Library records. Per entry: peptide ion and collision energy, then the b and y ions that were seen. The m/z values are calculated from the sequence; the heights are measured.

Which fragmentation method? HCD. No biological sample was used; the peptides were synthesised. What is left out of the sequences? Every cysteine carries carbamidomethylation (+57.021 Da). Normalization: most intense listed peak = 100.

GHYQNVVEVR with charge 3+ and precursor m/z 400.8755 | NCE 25
175.119	9	y1
195.088	7	b2
243.608	1	b4++
251.653	4	y4++
274.187	34	y2
300.630	5	b5++
350.164	3	b6++
358.151	7	b3
403.230	66	y3
486.210	12	b4
502.298	100	y4
600.253	50	b5
601.367	14	y5
699.321	16	b6

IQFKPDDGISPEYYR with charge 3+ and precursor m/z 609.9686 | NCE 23
175.119	1	y1
242.150	27	b2
338.182	2	y2
364.174	89	y5++
389.218	5	b3
407.690	77	y6++
451.224	8	b8++
501.246	10	y3
507.766	14	b9++
517.313	1	b4
551.282	24	b10++
630.288	12	y4
656.296	5	y11++
720.344	5	y12++
727.341	100	y5
793.878	46	y13++
814.373	71	y6
844.420	3	b7
857.907	13	y14++
901.441	44	b8
984.479	3	y8
1014.525	29	b9
1101.557	17	b10
1311.585	6	y11

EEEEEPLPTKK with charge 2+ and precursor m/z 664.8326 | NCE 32
147.113	9	y1
259.092	64	b2
275.208	11	y2
342.226	4	y6++
376.255	7	y3
388.135	20	b3
471.269	2	y8++
473.308	100	y4
517.178	6	b4
535.790	7	y9++
586.392	8	y5
600.311	3	y10++
646.220	4	b5
683.445	99	y6
743.273	2	b6
812.488	15	y7
856.357	2	b7
941.530	16	y8
1070.573	20	y9

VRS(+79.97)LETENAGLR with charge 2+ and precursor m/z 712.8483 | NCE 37
175.119	100	y1
256.177	56	b2
288.203	6	y2
345.224	18	y3
416.262	20	y4
423.175	10	b3
505.221	4	b8++
530.305	58	y5
659.347	31	y6
665.302	11	b5
760.395	91	y7
889.437	66	y8
895.392	5	b7
1002.521	77	y9
1137.494	7	b10

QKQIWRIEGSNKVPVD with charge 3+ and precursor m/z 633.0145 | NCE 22
330.166	100	y3
700.370	33	y12++
756.912	33	y13++
784.439	83	b13++
820.941	67	y14++

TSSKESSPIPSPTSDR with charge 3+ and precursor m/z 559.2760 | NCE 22
189.087	2	b2
288.143	7	y5++
380.185	100	y7++
402.690	43	b8++
459.232	13	b9++
485.254	1	y9++
507.759	3	b10++
551.275	2	b11++
575.278	14	y5
662.310	5	y6
707.321	7	b7
744.370	2	y14++
759.363	66	y7
804.373	2	b8
917.457	42	b9

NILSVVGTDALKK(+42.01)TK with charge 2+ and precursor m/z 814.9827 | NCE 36
147.113	5	y1
228.134	100	b2
248.160	7	y2
341.218	36	b3
418.266	26	y3
423.258	2	y7++
428.250	13	b4
502.293	5	y9++
527.319	2	b5
546.361	30	y4
551.827	8	y10++
601.361	2	y11++
644.877	2	y12++
659.445	11	y5
701.419	5	y13++
730.482	23	y6
845.509	11	y7
946.557	11	y8
1003.578	57	y9
1102.647	46	y10
1201.715	13	y11
1288.747	31	y12
1401.831	17	y13

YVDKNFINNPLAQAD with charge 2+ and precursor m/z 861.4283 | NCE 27
134.045	27	y1
205.082	14	y2
263.139	18	b2
333.140	49	y3
378.166	8	b3
404.178	29	y4
497.753	5	b8++
506.261	10	b4
517.262	4	y5
554.775	47	b9++
603.301	48	b10++
614.314	100	y6
620.304	18	b5
659.843	22	b11++
672.849	6	y12++
695.362	18	b12++
728.357	13	y7
759.391	18	b13++
767.372	33	b6
794.910	33	b14++
842.400	11	y8
880.456	46	b7
955.484	4	y9
994.499	26	b8
1108.542	69	b9
1205.595	5	b10
1318.679	30	b11
1344.691	7	y12
1389.716	35	b12
1459.718	8	y13

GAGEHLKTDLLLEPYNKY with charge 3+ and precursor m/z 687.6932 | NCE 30
129.066	6	b2
182.081	12	y1
186.087	3	b3
310.176	21	y2
315.130	3	b4
342.671	26	y5++
397.711	2	b8++
407.193	5	y6++
424.219	20	y3
452.189	11	b5
455.225	23	b9++
511.767	50	b10++
565.273	20	b6
568.309	51	b11++
587.282	9	y4
624.851	19	b12++
634.332	1	y10++
684.335	100	y5
689.372	21	b13++
693.368	9	b7
737.899	6	b14++
748.903	1	y12++
794.416	5	b8
805.445	1	y13++
813.378	19	y6
819.430	2	b15++
873.975	2	y14++
876.452	2	b16++
909.442	17	b9
926.462	21	y7
1022.527	17	b10
1039.546	6	y8
1135.611	16	b11
1248.695	5	b12
1377.737	8	b13

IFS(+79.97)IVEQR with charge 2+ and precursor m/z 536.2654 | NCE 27
175.119	22	y1
261.160	56	b2
303.178	24	y2
428.158	14	b3
432.220	41	y3
479.723	27	y7++
531.289	77	y4
644.373	40	y5
811.371	100	y6
958.439	29	y7

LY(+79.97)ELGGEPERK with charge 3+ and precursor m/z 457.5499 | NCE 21
147.113	4	y1
152.111	6	y2++
265.158	96	y4++
303.214	7	y2
357.121	12	b2
358.190	5	y6++
386.701	10	y7++
432.257	4	y3
443.243	8	y8++
486.164	18	b3
507.764	20	y9++
529.309	100	y4
599.248	13	b4
612.768	6	b10++
629.279	42	y10++
656.269	14	b5
658.352	1	y5
713.291	38	b6
772.395	2	y7
842.333	17	b7

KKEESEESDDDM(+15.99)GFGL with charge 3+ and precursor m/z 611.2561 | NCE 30
129.102	37	b2++
132.102	66	y1
189.123	100	y2
257.197	2	b2
336.192	6	y3
366.182	3	b6++
430.703	6	b7++
474.219	2	b8++
515.282	4	b4
531.733	3	b9++
589.246	5	b10++
602.314	8	b5
646.760	40	b11++
720.278	16	b12++
731.357	5	b6
748.788	69	b13++
822.323	19	b14++
850.833	19	b15++
860.400	9	b7
1062.459	5	b9
1292.512	3	b11

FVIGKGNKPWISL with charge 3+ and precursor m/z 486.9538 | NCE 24
132.102	11	y1
247.144	24	b2
360.228	1	b3
521.806	3	y9++
550.317	13	y10++
606.859	100	y11++
615.350	3	y5
620.864	3	b11++
656.393	17	y12++
664.380	6	b12++
914.509	2	y8

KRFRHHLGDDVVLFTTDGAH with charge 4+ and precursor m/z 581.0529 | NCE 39
156.077	39	y1
227.114	4	y2
284.135	9	y3
399.162	7	y4
421.555	5	b10+++
431.749	1	b6++
500.210	10	y5
516.802	2	b8++
574.315	15	b9++
588.373	2	b4
601.258	12	y6
631.829	100	b10++
681.363	24	b11++
730.897	18	b12++
748.326	7	y7
787.439	5	b13++
861.410	2	y8